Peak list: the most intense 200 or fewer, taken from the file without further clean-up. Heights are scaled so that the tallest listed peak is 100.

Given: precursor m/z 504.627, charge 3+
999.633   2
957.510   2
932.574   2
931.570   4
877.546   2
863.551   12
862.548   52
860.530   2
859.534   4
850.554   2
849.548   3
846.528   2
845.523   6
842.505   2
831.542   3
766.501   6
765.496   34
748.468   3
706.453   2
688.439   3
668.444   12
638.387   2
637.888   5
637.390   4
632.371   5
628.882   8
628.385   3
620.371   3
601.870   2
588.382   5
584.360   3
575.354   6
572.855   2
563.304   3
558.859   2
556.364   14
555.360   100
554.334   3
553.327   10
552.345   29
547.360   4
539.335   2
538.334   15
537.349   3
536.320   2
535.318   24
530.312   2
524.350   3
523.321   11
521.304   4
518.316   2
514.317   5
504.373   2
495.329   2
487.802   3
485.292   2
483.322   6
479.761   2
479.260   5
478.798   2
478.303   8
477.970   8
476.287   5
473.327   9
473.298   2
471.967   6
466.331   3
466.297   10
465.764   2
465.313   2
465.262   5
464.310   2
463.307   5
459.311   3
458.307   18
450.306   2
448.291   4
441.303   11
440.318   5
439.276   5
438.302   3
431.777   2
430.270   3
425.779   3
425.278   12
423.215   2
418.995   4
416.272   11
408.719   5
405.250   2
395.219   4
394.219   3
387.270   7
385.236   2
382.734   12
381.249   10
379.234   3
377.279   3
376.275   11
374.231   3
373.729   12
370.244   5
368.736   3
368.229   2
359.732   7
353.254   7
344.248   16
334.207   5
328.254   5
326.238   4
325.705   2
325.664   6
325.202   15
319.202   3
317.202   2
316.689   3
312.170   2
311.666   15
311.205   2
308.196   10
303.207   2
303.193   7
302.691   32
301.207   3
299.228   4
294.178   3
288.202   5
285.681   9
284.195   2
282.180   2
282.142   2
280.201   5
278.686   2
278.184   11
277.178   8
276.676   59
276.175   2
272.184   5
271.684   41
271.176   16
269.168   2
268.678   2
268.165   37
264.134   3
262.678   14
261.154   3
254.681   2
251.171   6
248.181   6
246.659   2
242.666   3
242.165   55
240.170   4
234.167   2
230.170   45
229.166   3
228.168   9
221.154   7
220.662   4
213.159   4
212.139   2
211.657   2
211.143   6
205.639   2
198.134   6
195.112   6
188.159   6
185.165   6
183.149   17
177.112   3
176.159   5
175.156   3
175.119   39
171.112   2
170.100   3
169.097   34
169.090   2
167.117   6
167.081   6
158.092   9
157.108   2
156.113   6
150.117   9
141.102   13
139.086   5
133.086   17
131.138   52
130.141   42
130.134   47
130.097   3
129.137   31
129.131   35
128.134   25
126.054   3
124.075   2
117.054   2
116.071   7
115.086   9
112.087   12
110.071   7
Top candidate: [+229.1629]-PRS[+79.9663]PPLPAVIR [99%]
Modifications: a TMT 6/10/11-plex tag on the N-terminus and phosphorylation on S3; Chemical formula: C63[13C]4H116N18[15N]O18P; Matched intensity: 63%; Cleavages seen: 9 of 10; Source protein: ATPase MORC2 (MORC2, Q9Y6X9); Species: Homo sapiens; Neutral mass: 1510.859 Da; Residues whose order the peaks leave open: P1-R2
Fragment assignments: 555.360 (y5); 276.676 (b3-H3PO4^2); 242.165 (b2^2); 131.138 (reporter); 862.548 (y8); 130.134 (reporter); 230.170 (intact tag); 130.141 (reporter); 175.119 (y1); 268.165 (int PAV); 129.131 (reporter); 169.097 (int PA); 765.496 (y7); 129.137 (reporter); 552.345 (b3-H3PO4); 128.134 (reporter); 458.307 (y4); 183.149 (int PL-CO); 271.176 (y2-NH3); 325.202 (b4-H3PO4^2); 538.334 (y5-NH3); 556.364 (y5 isotope); 141.102 (int PA-CO); 112.087 (Imm-R-NH3); 373.729 (b5-H3PO4^2); 863.551 (y8 isotope); 668.444 (y6); 278.184 (y5^2); 466.297 (b2-NH3); 381.249 (int LPAV); 308.196 (int PPL); 158.092 (y1-NH3); 478.303 (int PLPAV); 277.178 (b3-H3PO4^2 isotope); 387.270 (y3); 185.165 (int VI-CO); 325.664 (b3^2); 483.322 (b2); 195.112 (int PP); 211.143 (int PL); 766.501 (y7 isotope); 575.354 (int PPLPAV); 471.967 (parent-H3PO4^3); 167.117 (int PP-CO); 845.523 (y8-NH3); 476.287 (int PPLPA); 288.202 (y2); 370.244 (y3-NH3); 479.260 (b6^2); 514.317 (b8-H3PO4^2); 213.159 (int VI); 299.228 (a1); 859.534 (b6-H3PO4); 931.570 (y9-H3PO4); 242.666 (b2^2 isotope); 459.311 (y4 isotope); 374.231 (b5-H3PO4^2 isotope); 379.234 (int PLPA); 430.270 (b6-H3PO4^2); 170.100 (int PA isotope); 748.468 (y7-NH3); 563.304 (b8^2); 478.798 (b7-H3PO4^2); 278.686 (y5^2 isotope); 539.335 (y5-NH3 isotope); 465.313 (b2-H2O); 269.168 (int PAV isotope); 157.108 (y1-H2O); 405.250 (int PPLP); 171.112 (int AV); 932.574 (y9-H3PO4 isotope); 282.180 (int LPA); 325.705 (b4-H3PO4^2 isotope); 431.777 (y8^2); 284.195 (int AVI); 846.528 (y8-NH3 isotope); 860.530 (b6-H3PO4 isotope); 479.761 (b6^2 isotope); 957.510 (b6)

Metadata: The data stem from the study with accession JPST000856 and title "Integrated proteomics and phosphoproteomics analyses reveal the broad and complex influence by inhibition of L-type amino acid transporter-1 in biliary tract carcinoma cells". The sample was taken from Homo sapiens. The proteins underwent trypsin digestion. Instrument | Q Exactive.